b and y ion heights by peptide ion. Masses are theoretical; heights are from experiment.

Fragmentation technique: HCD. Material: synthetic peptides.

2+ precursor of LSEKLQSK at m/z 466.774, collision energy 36
mz=147.113; rel=47; ann=y1
mz=201.123; rel=30; ann=b2
mz=234.145; rel=60; ann=y2
mz=302.195; rel=14; ann=y5++
mz=362.203; rel=44; ann=y3
mz=410.232; rel=72; ann=y7++
mz=458.261; rel=44; ann=b4
mz=475.287; rel=84; ann=y4
mz=571.345; rel=6; ann=b5
mz=603.382; rel=71; ann=y5
mz=732.425; rel=50; ann=y6
mz=819.457; rel=100; ann=y7

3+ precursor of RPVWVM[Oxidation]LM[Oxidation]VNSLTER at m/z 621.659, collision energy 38
mz=175.119; rel=63; ann=y1
mz=270.158; rel=6; ann=b4++
mz=304.162; rel=6; ann=y2
mz=319.692; rel=15; ann=b5++
mz=353.230; rel=20; ann=b3
mz=393.210; rel=48; ann=b6++
mz=405.209; rel=24; ann=y3
mz=449.752; rel=9; ann=b7++
mz=518.293; rel=21; ann=y4
mz=523.270; rel=7; ann=b8++
mz=539.309; rel=57; ann=b4
mz=605.325; rel=56; ann=y5
mz=638.377; rel=98; ann=b5
mz=719.368; rel=100; ann=y6
mz=785.413; rel=68; ann=b6
mz=818.437; rel=81; ann=y7
mz=898.497; rel=27; ann=b7
mz=965.472; rel=9; ann=y8
mz=1045.532; rel=8; ann=b8
mz=1078.556; rel=5; ann=y9

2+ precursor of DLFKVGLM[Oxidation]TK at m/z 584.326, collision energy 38
mz=147.113; rel=28; ann=y1
mz=229.118; rel=100; ann=b2
mz=248.160; rel=47; ann=y2
mz=376.187; rel=15; ann=b3
mz=395.196; rel=35; ann=y3
mz=396.736; rel=22; ann=y7++
mz=470.270; rel=12; ann=y8++
mz=504.282; rel=4; ann=b4
mz=508.280; rel=11; ann=y4
mz=526.812; rel=4; ann=y9++
mz=565.301; rel=84; ann=y5
mz=603.350; rel=20; ann=b5
mz=660.372; rel=9; ann=b6
mz=664.370; rel=96; ann=y6
mz=773.456; rel=7; ann=b7
mz=792.465; rel=40; ann=y7
mz=920.491; rel=1; ann=b8
mz=939.533; rel=18; ann=y8

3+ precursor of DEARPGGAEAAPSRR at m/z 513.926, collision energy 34
mz=175.119; rel=46; ann=y1
mz=245.077; rel=29; ann=b2
mz=258.156; rel=34; ann=y4++
mz=293.675; rel=17; ann=y5++
mz=329.193; rel=80; ann=y6++
mz=377.678; rel=7; ann=b8++
mz=442.199; rel=19; ann=b9++
mz=472.215; rel=19; ann=b4
mz=477.717; rel=13; ann=b10++
mz=486.254; rel=7; ann=y10++
mz=515.305; rel=54; ann=y4
mz=534.781; rel=100; ann=y11++
mz=586.342; rel=7; ann=y5
mz=683.311; rel=30; ann=b7
mz=683.329; rel=30; ann=b14++
mz=754.348; rel=22; ann=b8
mz=883.390; rel=68; ann=b9
mz=954.428; rel=28; ann=b10
mz=1025.465; rel=16; ann=b11

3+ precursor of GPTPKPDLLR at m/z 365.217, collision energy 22
mz=144.605; rel=1; ann=y2++
mz=155.081; rel=26; ann=b2
mz=175.119; rel=3; ann=y1
mz=201.147; rel=1; ann=y3++
mz=241.142; rel=1; ann=b5++
mz=256.129; rel=8; ann=b3
mz=288.203; rel=9; ann=y2
mz=289.668; rel=1; ann=b6++
mz=307.187; rel=9; ann=y5++
mz=347.182; rel=1; ann=b7++
mz=371.235; rel=18; ann=y6++
mz=401.287; rel=10; ann=y3
mz=419.761; rel=100; ann=y7++
mz=470.285; rel=86; ann=y8++
mz=481.277; rel=1; ann=b5
mz=516.314; rel=4; ann=y4
mz=518.811; rel=1; ann=y9++
mz=613.367; rel=58; ann=y5
mz=693.357; rel=1; ann=b7
mz=741.462; rel=3; ann=y6
mz=806.441; rel=1; ann=b8
mz=838.515; rel=2; ann=y7

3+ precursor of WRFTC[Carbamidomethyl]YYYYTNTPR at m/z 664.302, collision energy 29
mz=175.119; rel=3; ann=y1
mz=272.172; rel=12; ann=y2
mz=343.188; rel=2; ann=b2
mz=373.219; rel=8; ann=y3
mz=376.190; rel=6; ann=y6++
mz=457.703; rel=9; ann=b6++
mz=487.262; rel=24; ann=y4
mz=490.256; rel=3; ann=b3
mz=539.234; rel=6; ann=b7++
mz=588.310; rel=65; ann=y5
mz=591.304; rel=4; ann=b4
mz=620.766; rel=3; ann=b8++
mz=751.373; rel=93; ann=y6
mz=914.437; rel=100; ann=y7
mz=1077.461; rel=54; ann=b7
mz=1240.524; rel=17; ann=b8